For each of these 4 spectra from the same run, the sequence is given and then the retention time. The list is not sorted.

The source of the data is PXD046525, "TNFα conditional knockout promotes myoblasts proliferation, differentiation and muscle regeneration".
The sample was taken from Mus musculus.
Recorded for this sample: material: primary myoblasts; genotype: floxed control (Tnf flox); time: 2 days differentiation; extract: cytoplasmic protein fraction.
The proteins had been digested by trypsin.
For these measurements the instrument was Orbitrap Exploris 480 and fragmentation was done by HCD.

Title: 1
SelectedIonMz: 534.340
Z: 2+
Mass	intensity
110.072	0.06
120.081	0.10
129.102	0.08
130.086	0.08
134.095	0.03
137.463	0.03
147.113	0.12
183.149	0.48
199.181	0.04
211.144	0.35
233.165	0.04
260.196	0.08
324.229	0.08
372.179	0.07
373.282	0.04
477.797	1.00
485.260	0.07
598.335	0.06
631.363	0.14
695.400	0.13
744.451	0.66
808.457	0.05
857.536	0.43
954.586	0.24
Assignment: LPILEELLK [99%]
Marked peaks: 129.102 (y1-H2O) | 130.086 (y1-NH3) | 147.113 (y1) | 183.149 (a2) | 211.144 (b2) | 260.196 (y2) | 324.229 (b3) | 372.179 (internal LEE) | 373.282 (y3) | 477.797 (y8^2+) | 485.260 (internal ILEE) | 631.363 (y5) | 695.400 (b6) | 744.451 (y6) | 857.536 (y7) | 954.586 (y8)
RT: 85.7 min

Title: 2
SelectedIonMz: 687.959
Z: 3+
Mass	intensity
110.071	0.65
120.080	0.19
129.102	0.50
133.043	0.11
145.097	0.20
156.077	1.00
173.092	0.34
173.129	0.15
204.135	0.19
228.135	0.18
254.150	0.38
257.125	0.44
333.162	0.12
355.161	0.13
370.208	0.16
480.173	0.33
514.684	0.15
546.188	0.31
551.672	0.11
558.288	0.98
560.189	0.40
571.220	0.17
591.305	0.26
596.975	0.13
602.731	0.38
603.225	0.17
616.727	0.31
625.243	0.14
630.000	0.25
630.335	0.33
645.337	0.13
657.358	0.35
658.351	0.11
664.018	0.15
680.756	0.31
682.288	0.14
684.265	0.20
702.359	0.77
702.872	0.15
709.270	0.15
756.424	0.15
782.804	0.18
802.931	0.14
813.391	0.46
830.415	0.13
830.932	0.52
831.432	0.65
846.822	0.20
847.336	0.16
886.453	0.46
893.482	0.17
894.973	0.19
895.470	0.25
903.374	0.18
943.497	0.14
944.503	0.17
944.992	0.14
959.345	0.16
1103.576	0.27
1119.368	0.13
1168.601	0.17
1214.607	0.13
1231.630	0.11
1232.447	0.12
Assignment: KEC[+57.0215]EHC[+57.0215]DC[+57.0215]LQGFQLTH [99%]
Marked peaks: 110.071 (H immonium) | 120.080 (F immonium) | 133.043 (C(cam) immonium) | 156.077 (y1) | 257.125 (y2) | 370.208 (y3) | 480.173 (b7^2+) | 551.672 (b8-NH3^2+) | 560.189 (b8^2+) | 616.727 (b9^2+) | 645.337 (y5) | 680.756 (b10^2+) | 682.288 (p-NH3^3+) | 702.359 (y6) | 709.270 (b11^2+) | 782.804 (b12^2+) | 813.391 (y7-NH3) | 830.415 (y7) | 846.822 (b13^2+) | 903.374 (b14^2+) | 943.497 (y8) | 959.345 (b7) | 1119.368 (b8) | 1232.447 (b9)
RT: 32.5 min

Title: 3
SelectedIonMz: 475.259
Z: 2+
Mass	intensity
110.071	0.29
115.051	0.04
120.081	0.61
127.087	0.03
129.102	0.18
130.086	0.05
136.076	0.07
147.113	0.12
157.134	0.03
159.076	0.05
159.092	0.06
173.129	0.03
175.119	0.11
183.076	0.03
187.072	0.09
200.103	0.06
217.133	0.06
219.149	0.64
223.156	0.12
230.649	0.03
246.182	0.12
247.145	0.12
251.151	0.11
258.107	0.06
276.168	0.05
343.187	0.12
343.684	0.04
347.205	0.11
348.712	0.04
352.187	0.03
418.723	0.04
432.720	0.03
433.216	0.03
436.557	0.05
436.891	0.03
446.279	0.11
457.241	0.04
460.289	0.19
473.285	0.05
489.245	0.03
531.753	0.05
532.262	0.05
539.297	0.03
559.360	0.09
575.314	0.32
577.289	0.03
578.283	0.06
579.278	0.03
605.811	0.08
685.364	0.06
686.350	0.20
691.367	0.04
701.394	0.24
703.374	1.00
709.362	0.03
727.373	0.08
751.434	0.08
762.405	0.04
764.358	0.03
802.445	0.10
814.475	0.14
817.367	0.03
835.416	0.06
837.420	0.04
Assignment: FVQDLATR [99%]
Marked peaks: 120.081 (F immonium) | 175.119 (y1) | 219.149 (a2) | 230.649 (y4^2+) | 247.145 (b2) | 276.168 (y2) | 343.187 (y6-H2O^2+) | 347.205 (y3) | 352.187 (y6^2+) | 460.289 (y4) | 575.314 (y5) | 685.364 (y6-H2O) | 686.350 (y6-NH3) | 703.374 (y6) | 802.445 (y7)
RT: 24.4 min

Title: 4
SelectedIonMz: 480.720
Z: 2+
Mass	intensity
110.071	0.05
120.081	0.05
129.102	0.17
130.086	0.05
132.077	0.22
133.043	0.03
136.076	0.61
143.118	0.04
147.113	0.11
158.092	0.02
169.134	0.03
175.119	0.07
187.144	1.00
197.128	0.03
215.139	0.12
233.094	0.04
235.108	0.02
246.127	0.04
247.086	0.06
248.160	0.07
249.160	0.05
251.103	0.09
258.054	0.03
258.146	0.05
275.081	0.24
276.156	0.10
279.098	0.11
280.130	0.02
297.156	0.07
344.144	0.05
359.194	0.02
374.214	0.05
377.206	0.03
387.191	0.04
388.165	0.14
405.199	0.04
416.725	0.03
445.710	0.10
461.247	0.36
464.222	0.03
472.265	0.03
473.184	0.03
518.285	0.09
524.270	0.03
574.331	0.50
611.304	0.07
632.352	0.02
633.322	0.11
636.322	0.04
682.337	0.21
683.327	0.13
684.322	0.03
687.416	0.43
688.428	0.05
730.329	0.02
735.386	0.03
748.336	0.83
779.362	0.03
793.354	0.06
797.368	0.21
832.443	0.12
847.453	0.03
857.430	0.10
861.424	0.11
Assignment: YDASFETK [99%]
Marked peaks: 120.081 (F immonium) | 129.102 (y1-H2O) | 130.086 (y1-NH3) | 136.076 (Y immonium) | 147.113 (y1) | 248.160 (y2) | 251.103 (a2) | 279.098 (b2) | 359.194 (y3-H2O) | 377.206 (y3) | 524.270 (y4) | 611.304 (y5) | 682.337 (y6) | 779.362 (y7-H2O) | 797.368 (y7)
RT: 17.3 min